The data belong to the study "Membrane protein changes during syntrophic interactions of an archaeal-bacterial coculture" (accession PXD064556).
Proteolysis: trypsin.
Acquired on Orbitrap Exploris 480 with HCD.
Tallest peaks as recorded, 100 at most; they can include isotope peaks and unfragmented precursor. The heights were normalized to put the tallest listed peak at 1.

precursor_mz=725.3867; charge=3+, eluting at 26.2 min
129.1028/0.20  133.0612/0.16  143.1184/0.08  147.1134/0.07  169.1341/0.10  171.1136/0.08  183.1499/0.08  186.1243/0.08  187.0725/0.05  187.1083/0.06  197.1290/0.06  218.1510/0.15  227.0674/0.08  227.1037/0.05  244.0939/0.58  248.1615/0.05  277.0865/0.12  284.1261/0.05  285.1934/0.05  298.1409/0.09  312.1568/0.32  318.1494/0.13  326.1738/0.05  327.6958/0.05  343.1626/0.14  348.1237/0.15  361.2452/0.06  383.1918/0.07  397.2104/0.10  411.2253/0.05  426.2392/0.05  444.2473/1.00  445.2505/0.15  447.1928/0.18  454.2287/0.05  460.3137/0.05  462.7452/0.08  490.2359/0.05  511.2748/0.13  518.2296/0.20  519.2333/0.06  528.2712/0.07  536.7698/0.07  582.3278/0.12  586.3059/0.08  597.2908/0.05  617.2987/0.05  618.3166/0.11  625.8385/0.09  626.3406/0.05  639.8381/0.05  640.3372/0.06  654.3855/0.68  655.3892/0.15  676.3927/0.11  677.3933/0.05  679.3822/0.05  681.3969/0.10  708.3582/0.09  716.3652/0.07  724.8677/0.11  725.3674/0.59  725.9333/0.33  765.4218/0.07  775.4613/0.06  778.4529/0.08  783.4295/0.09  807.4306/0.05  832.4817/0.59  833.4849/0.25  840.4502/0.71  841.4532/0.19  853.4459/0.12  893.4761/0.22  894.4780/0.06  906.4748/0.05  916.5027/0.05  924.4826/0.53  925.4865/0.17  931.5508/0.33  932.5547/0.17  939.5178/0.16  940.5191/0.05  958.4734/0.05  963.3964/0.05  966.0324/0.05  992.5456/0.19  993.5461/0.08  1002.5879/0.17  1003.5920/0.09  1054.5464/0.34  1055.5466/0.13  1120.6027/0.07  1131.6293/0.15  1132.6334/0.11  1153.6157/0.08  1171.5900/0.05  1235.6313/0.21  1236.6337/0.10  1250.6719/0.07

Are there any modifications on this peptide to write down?
No, there is none to report.

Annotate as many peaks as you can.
[(129.1028, "y1-H2O"), (147.1134, "y1"), (169.1341, "PV-CO internal"), (186.1243, "GK internal"), (187.0725, "DA internal"), (197.1290, "PV internal"), (218.1510, "y2"), (227.0674, "b2-NH3"), (227.1037, "EP internal"), (244.0939, "b2"), (284.1261, "DAP internal"), (285.1934, "VGK internal"), (298.1409, "PEA internal"), (312.1568, "PVD internal"), (326.1738, "PLD internal"), (327.6958, "y6^2+"), (343.1626, "b3"), (383.1918, "DAPV internal"), (397.2104, "PLDA internal"), (411.2253, "PVDV internal"), (426.2392, "y4-H2O"), (444.2473, "y4"), (445.2505, "y4 isotope"), (454.2287, "b9-NH3^2+"), (462.7452, "b9^2+"), (511.2748, "b10^2+"), (597.2908, "PVDVGE internal"), (618.3166, "b12^2+"), (625.8385, "y12^2+"), (626.3406, "y12^2+ isotope"), (654.3855, "y6"), (655.3892, "y6 isotope"), (765.4218, "y7-H2O"), (783.4295, "y7"), (840.4502, "y8"), (841.4532, "y8 isotope"), (853.4459, "b8"), (906.4748, "b9-H2O"), (916.5027, "y18^2+"), (924.4826, "b9"), (925.4865, "b9 isotope"), (939.5178, "y9"), (940.5191, "y9 isotope"), (966.0324, "y19^2+"), (1054.5464, "y10"), (1055.5466, "y10 isotope"), (1120.6027, "b11"), (1153.6157, "y11"), (1235.6313, "b12"), (1236.6337, "b12 isotope"), (1250.6719, "y12")]

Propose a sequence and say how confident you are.
DQVGKPLDAPVDVGEPIPEAK
Confidence in the match: very high, 99%

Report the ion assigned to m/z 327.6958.
At m/z 327.6958: y6^2+, corresponding to the last 6 residues (PIPEAK), charge 2+.

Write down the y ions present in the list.
y1, y2, y4, y6, y7, y8, y9, y10, y11, y12, y18 and y19.

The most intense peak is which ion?
m/z 444.2473 = y4; the last 4 residues (PEAK), charge 1+.